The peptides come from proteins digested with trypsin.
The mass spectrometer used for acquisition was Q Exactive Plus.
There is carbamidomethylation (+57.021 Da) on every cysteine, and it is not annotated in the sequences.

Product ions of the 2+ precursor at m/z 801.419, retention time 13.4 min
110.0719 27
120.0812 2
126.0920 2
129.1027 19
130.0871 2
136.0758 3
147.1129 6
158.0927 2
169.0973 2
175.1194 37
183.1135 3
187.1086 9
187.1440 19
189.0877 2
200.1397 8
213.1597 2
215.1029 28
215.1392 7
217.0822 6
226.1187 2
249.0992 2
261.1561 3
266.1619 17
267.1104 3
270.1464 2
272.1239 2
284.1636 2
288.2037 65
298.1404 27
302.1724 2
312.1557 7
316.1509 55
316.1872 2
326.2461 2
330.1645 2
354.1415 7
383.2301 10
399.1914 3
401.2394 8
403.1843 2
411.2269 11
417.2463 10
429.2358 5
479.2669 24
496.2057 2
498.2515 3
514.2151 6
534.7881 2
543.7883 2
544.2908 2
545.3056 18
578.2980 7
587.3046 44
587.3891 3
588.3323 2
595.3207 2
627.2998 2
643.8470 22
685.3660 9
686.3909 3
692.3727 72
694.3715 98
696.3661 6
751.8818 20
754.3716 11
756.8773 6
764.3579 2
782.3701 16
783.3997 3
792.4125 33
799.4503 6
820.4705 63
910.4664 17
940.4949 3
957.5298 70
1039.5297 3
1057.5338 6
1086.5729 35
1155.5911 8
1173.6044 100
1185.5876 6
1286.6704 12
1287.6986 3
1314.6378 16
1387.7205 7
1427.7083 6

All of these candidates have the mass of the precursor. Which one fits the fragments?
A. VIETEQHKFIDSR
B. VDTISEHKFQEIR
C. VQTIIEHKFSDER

B
b and y ions matched: 4 for A, 24 for B and 4 for C.

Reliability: 0.99
Peak identities: 110.0719 immonium H | 120.0812 immonium F | 158.0927 y1-NH3+ | 175.1194 y1+ | 187.1086 a2+ | 187.1440 int(TI-CO) | 189.0877 int(DT-CO) | 215.1029 b2+ | 215.1392 int(TI) | 217.0822 int(DT) | 249.0992 int(EH-H2O) | 266.1619 int(HK) | 267.1104 int(EH) | 284.1636 int(TIS-H2O) | 288.2037 y2+ | 298.1404 b3-H2O+ | 302.1724 int(TIS) | 312.1557 int(DTI-H2O) | 316.1509 b3+ | 330.1645 int(DTI) | 354.1415 int(SEH) | 401.2394 a4+ | 411.2269 b4-H2O+ | 417.2463 y3+ | 429.2358 b4+ | 479.2669 y7++ | 498.2515 b5-H2O+ | 534.7881 y8-H2O++ | 543.7883 y8++ | 544.2908 y8++ isotope | 545.3056 y4+ | 578.2980 y9-H2O++ | 587.3046 y9++ | 627.2998 b6-H2O+ | 643.8470 y10++ | 685.3660 y11-H2O++ | 692.3727 y5+ | 694.3715 y11++ | 751.8818 y12++ | 754.3716 a7+ | 764.3579 b7-H2O+ | 782.3701 b7+ | 792.4125 prec-H2O++ | 820.4705 y6+ | 910.4664 b8+ | 940.4949 y7-NH3+ | 957.5298 y7+ | 1039.5297 b9-H2O+ | 1057.5338 b9+ | 1086.5729 y8+ | 1155.5911 y9-H2O+ | 1173.6044 y9+ | 1185.5876 b10+ | 1314.6378 b11+ | 1427.7083 b12+